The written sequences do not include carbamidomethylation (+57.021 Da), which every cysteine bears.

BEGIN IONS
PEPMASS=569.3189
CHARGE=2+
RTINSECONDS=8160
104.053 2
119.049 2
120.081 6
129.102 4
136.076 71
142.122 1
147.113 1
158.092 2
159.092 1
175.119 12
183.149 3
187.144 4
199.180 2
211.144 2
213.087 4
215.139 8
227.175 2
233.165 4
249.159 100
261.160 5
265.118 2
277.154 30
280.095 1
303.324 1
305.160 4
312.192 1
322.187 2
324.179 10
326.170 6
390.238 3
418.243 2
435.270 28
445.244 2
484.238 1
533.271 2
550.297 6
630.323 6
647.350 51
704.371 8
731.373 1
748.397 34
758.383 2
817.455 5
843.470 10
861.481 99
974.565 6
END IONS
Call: YILTPDIFR
Match confidence: 99%
Modified residues: none | Precursor error: +0.2 ppm | Explained intensity: 93% | Backbone bonds with an ion: 8 of 8 | Residues the ladder does not order: none
Interpreted peaks: Imm-F (120.081), Imm-Y (136.076), y1-NH3 (158.092), y1 (175.119), int(LT-CO) (187.144), int(IL-CO) (199.180), int(PD) (213.087), int(LT) (215.139), int(IL) (227.175), int(IF-CO) (233.165), a2 (249.159), int(IF) (261.160), b2 (277.154), y2-NH3 (305.160), int(LTP) (312.192), y2 (322.187), y5 2+ (324.179), int(PDI) (326.170), b3 (390.238), y3-NH3 (418.243), y3 (435.270), y4-NH3 (533.271), y4 (550.297), y5-NH3 (630.323), y5 (647.350), y6-NH3 (731.373), y6 (748.397), y7-H2O (843.470), y7 (861.481), y8 (974.565)

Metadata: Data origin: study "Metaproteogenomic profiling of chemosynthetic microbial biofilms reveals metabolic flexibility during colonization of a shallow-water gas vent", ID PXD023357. The sample: organism: microbial mat metagenome (Epsilon- and Gammaproteobacteria); material: filamentous microbial biofilm; setting: shallow-water marine gas vent, about 3 m depth; extract: total protein, Laemmli buffer and urea, in-gel trypsin digest; method: label-free nanoLC-MS/MS, C18, Q Exactive HF, data-dependent acquisition. Proteolysis was carried out with trypsin.